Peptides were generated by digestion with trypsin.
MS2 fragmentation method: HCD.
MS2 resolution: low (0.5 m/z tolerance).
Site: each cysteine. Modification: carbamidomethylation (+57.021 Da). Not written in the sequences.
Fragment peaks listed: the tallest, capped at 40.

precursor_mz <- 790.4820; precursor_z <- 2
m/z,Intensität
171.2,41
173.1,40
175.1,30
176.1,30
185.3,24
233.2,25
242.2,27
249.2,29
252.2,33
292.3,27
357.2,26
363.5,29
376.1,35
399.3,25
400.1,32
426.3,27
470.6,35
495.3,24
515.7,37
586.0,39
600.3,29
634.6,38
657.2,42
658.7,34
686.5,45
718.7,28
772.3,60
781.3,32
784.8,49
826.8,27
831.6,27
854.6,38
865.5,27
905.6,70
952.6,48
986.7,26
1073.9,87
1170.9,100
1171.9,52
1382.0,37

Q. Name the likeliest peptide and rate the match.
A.
1) VVGGPPPAPLPQLPIK [near certain]

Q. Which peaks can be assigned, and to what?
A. 171.2 (a2) | 242.2 (y2-H2O) | 357.2 (y3) | 470.6 (y4) | 586.0 (y11 2+) | 634.6 (y12 2+) | 781.3 (precursor-H2O 2+) | 905.6 (y8) | 1073.9 (y10) | 1170.9 (y11) | 1171.9 (y11 iso1) | 1382.0 (y14)

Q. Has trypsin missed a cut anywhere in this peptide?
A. No missed sites.

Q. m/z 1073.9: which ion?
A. m/z 1073.9 is due to y10, that is, the last 10 residues (PAPLPQLPIK), charge 1+.

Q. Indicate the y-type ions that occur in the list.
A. y3, y4, y8, y10, y11, y12 and y14.

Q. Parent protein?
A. Cytochrome complex iron-sulfur subunit, putative (DR_0435, Q9RX80), residues 116 to 131.